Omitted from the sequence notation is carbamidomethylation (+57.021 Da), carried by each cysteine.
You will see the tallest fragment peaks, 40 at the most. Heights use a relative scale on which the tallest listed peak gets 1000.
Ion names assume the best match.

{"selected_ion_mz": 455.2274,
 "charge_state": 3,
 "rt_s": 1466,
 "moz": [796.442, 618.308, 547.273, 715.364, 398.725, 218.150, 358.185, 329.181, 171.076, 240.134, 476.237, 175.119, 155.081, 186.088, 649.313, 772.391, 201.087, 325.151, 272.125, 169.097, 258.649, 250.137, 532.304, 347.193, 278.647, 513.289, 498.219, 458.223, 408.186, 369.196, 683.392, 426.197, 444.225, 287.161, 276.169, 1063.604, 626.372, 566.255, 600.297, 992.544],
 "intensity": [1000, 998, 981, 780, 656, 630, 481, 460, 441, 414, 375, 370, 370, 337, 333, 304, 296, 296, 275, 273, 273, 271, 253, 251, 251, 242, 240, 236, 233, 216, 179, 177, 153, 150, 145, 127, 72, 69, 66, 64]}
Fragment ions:
- y(2), 218.150
- y(3), 347.193
- y(4), 476.237
- y(5), 547.273
- y(6), 618.308
- y(7), 715.364
- y(7)++, 358.185
- y(8), 772.391
- b(2), 276.169
- b(6), 649.313
- y(3)-H2O, 329.181
- y(4)-H2O, 458.223
- y(6)-H2O, 600.297
- b(4)-NH3, 444.225
- internal GP, 155.081
- internal PA, 169.097
- internal GQ, 186.088
- internal AE, 201.087
- internal PAA, 240.134
- internal AAE, 272.125
- internal PAAEE, 498.219
Sequence: FKGQMGPAAEEAK
Assignment confidence: 99%
Modifications: none
Explained intensity: 61%
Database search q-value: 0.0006
Neutral mass: 1362.660 Da
Termini: one end was not made by the enzyme

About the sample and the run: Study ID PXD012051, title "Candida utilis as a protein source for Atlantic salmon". Sample source (organism): Salmo salar. Experimental condition: material: blood plasma. The sample was digested using trypsin. Acquisition was done on Q Exactive.